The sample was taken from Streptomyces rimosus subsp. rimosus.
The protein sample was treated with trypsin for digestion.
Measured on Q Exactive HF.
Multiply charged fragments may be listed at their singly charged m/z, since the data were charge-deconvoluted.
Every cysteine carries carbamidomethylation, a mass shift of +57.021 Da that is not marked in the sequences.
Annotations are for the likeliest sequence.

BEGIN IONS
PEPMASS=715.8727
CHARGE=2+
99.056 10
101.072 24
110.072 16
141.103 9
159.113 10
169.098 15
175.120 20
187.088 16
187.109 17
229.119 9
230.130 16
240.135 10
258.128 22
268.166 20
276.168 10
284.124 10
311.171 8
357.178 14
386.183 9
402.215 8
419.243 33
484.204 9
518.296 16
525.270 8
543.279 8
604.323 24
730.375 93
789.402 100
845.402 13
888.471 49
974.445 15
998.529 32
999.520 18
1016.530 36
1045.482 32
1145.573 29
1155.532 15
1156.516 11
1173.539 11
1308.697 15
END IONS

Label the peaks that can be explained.
175.12 y1 +R
419.24 y3 +PF
604.32 y5 +GQ
789.40 y7 +GQ
888.47 y8 +V
1016.53 y9 +Q
1145.57 y10 +E
187.11 b2 +VS
543.28 b5 +VEQ
402.22 y3-NH3
169.10 b2-H2O
268.17 b3-H2O
525.27 b5-H2O
159.11 a2
229.12 int VE
357.18 int VEQ
101.07 Q immonium

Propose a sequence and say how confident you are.
VSVEQVGQGQPFR (confidence 99%)

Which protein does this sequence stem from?
Succinyl-diaminopimelate desuccinylase (dapE5, A0ABY3ZD73), residues 350 to 362.

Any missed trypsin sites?
Count: 0.

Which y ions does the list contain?
y1, y3, y5, y7, y8, y9 and y10.

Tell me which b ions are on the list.
b2 and b5.